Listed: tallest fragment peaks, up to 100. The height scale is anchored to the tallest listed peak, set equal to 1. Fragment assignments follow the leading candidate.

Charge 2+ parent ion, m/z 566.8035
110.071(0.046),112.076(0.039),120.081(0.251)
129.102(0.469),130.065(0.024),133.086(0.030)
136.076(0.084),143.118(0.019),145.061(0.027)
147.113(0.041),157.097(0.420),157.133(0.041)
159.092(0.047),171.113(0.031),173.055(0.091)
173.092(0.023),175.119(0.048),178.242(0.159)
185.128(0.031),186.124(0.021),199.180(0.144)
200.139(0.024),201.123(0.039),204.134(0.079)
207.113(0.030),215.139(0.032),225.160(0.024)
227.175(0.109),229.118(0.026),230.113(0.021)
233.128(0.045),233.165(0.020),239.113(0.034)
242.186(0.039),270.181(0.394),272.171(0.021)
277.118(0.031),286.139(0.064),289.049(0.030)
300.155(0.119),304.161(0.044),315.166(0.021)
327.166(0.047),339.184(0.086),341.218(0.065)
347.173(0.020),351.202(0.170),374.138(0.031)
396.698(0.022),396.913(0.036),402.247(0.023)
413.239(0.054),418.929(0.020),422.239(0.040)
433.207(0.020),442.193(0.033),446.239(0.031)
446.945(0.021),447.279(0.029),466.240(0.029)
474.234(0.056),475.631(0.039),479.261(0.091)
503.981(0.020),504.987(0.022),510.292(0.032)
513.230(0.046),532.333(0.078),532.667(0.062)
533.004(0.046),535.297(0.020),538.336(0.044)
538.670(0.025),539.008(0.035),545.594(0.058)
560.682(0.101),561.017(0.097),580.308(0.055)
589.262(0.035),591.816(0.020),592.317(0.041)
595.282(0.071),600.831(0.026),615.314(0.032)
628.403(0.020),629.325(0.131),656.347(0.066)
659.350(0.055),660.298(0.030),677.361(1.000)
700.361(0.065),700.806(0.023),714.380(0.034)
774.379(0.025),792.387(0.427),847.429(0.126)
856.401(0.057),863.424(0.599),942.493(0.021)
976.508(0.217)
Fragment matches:
imm. F: 120.081
a1: 129.102
y1: 147.113
b1: 157.097
internal LA-CO: 157.133
internal LA: 185.128
y2-H2O: 186.124
y2: 204.134
internal TGA: 230.113
a2: 242.186
b2: 270.181
internal LAD: 300.155
internal PTGA: 327.166
y7^2+: 339.184
b3: 341.218
y3: 351.202
y8^2+: 396.698
y4: 422.239
internal PTGAF: 474.234
y5: 479.261
y6: 580.308
y7-H2O: 659.350
y7: 677.361
y8-H2O: 774.379
y8: 792.387
y9: 863.424
y10: 976.508
Shortlist:
1) (carb)-LLADPTGAFGK 0.85
PTMs: carbamylation on the N-terminus; Calculated monoisotopic mass: 1131.5924 Da; Precursor error: +0.0 ppm; Bonds covered: 10 of 10; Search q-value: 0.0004; From protein: Peroxiredoxin-5, mitochondrial (PRDX5, P30044); Location: 149-159; Organism: Homo sapiens; Stretches of unproven order: none

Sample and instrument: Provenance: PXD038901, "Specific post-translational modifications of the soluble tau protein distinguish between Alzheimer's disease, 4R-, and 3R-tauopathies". The sample comes from Homo sapiens. Digestion protease: trypsin. Data were collected with HCD fragmentation on Orbitrap Fusion Lumos.